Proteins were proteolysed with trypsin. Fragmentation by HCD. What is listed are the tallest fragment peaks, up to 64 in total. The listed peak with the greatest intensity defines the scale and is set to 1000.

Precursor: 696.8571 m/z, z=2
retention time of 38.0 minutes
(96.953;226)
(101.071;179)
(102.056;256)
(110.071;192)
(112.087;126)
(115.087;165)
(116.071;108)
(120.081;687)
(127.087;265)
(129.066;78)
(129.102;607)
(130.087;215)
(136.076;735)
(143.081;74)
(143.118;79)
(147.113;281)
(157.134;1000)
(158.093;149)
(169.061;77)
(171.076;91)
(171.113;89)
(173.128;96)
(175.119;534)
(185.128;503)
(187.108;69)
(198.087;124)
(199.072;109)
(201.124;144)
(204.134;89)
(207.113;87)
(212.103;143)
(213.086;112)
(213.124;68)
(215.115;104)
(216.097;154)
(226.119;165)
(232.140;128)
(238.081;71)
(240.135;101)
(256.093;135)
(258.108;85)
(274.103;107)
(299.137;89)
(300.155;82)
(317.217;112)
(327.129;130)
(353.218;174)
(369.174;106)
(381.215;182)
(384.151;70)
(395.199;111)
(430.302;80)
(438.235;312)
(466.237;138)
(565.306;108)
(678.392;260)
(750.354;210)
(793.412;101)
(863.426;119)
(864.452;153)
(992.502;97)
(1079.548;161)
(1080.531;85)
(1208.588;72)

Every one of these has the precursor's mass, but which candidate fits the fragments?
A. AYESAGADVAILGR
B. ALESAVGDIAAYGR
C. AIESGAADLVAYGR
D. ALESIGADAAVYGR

C, sequence AIESGAADLVAYGR.

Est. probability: 99%
What each peak is:
* 102.056 = imm. E
* 112.087 = imm. R-NH3
* 136.076 = imm. Y
* 157.134 = a2+
* 158.093 = y1-NH3+
* 175.119 = y1+
* 185.128 = b2+
* 198.087 = int. SGA-H2O
* 215.115 = y2-NH3+
* 216.097 = int. SGA
* 232.140 = y2+
* 256.093 = int. ESG-H2O
* 258.108 = int. AAD
* 274.103 = int. ESG
* 300.155 = int. ADL
* 395.199 = y3+
* 466.237 = y4+
* 565.306 = y5+
* 678.392 = y6+
* 793.412 = y7+
* 864.452 = y8+
* 992.502 = y10+
* 1079.548 = y11+
* 1208.588 = y12+